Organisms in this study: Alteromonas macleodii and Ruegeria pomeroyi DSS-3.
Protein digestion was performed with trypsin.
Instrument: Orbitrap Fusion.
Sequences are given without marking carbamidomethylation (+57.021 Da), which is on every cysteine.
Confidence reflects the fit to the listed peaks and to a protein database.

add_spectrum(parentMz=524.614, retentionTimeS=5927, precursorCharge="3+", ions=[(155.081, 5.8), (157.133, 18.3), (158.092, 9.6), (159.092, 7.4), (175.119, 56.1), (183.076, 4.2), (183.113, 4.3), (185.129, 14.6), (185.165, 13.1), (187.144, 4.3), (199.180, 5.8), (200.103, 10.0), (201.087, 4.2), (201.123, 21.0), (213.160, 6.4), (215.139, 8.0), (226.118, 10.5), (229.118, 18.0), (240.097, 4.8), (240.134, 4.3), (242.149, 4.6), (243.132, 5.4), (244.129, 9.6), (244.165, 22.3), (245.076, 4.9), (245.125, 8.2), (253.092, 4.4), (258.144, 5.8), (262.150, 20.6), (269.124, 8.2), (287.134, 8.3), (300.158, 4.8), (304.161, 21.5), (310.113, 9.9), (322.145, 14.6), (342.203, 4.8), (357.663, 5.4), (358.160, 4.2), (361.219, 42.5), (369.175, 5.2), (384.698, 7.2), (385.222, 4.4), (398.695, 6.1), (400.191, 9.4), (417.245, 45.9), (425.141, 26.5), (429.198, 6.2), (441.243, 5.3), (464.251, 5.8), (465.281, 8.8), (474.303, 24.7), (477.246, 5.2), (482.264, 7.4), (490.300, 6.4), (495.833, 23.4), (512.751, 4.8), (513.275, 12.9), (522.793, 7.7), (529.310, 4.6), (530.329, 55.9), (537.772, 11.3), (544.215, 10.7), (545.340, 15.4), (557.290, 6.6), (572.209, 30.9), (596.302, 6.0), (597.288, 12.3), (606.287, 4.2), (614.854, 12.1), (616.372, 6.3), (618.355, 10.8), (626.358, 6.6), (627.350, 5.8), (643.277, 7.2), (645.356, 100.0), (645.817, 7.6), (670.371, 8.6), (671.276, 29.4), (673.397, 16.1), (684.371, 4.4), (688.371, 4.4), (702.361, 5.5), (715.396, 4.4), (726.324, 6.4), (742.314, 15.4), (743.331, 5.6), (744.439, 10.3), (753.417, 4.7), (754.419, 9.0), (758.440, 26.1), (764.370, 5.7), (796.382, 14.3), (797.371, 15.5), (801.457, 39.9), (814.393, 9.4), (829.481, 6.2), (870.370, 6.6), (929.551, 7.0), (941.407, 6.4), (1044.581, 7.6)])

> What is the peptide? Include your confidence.
1) QEKLDEALDLIER - 0.99

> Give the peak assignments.
158.092 -> y(1)-NH3, 175.119 -> y(1), 240.097 -> b(2)-H2O, 287.134 -> y(2)-NH3, 300.158 -> internal ALD, 304.161 -> y(2), 342.203 -> internal LDL, 358.160 -> internal LDE, 369.175 -> b(3)-NH3, 398.695 -> b(7)-H2O++, 417.245 -> y(3), 429.198 -> internal LDEA, 482.264 -> b(4)-NH3, 512.751 -> b(9)-H2O++, 530.329 -> y(4), 596.302 -> b(5)-H2O, 597.288 -> b(5)-NH3, 627.350 -> y(5)-H2O, 645.356 -> y(5), 726.324 -> b(6)-NH3, 758.440 -> y(6), 796.382 -> b(7)-H2O, 797.371 -> b(7)-NH3, 814.393 -> b(7), 829.481 -> y(7)
Further peaks fit a co-eluting peptide: DGHDFVAQALDKGAGAALVSR, charge 4, m/z 525.27; its peaks: 262.150 -> y(2), 310.113 -> b(3), 361.219 -> y(3), 425.141 -> b(4), 474.303 -> y(4), 545.340 -> y(5), 572.209 -> b(5), 671.276 -> b(6), 673.397 -> y(7), 742.314 -> b(7), 744.439 -> y(8), 801.457 -> y(9), 870.370 -> b(8), 929.551 -> y(10), 941.407 -> b(9), 1044.581 -> y(11)